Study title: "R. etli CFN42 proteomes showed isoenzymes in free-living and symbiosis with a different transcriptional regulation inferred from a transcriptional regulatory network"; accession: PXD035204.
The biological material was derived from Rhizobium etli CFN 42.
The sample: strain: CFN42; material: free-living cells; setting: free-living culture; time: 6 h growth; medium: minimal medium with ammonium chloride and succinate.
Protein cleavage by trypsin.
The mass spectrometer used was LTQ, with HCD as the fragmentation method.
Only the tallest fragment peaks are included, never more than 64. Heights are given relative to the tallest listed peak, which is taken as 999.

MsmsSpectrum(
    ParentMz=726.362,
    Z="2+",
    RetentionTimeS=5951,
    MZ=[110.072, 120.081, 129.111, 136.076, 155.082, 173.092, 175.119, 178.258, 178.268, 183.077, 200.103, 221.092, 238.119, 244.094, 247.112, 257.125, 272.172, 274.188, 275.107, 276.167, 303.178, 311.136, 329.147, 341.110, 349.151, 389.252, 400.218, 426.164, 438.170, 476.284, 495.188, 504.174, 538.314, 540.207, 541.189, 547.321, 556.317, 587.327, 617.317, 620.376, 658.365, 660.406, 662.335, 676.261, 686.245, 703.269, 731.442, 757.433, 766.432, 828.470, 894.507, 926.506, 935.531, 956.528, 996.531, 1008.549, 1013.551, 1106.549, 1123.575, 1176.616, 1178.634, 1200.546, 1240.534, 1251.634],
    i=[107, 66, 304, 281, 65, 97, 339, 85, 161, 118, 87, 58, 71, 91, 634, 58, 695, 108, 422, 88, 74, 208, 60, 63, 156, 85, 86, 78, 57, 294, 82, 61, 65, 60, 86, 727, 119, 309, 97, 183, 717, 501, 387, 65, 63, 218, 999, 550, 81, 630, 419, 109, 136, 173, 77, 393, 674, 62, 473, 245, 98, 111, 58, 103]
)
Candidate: EAQDNYAIASLTR
Match probability: 99%
Lower-ranked matches: none found
Modifications: none; Elemental formula: C61H98N18O23; Calculated monoisotopic mass: 1450.7052 Da; Bond coverage: 11 of 12; Source protein: Beta-ketothiolase (RHE_PC00068, Q2K1B7); Location: 177-189; Organism: Rhizobium etli; Measured neutral mass: 1450.709 Da
Peaks accounted for: 136.076 = imm Y | 173.092 = a2+ | 175.119 = y1+ | 183.077 = b2-H2O+ | 200.103 = int(AQ) | 244.094 = int(QD) | 276.167 = y2+ | 311.136 = b3-H2O+ | 329.147 = b3+ | 349.151 = int(NYA) | 389.252 = y3+ | 426.164 = b4-H2O+ | 476.284 = y4+ | 540.207 = b5-H2O+ | 541.189 = b5-NH3+ | 547.321 = y5+ | 617.317 = y11-H2O++ | 660.406 = y6+ | 703.269 = b6-H2O+ | 731.442 = y7+ | 894.507 = y8+ | 1008.549 = y9+ | 1106.549 = y10-NH3+ | 1123.575 = y10+ | 1251.634 = y11+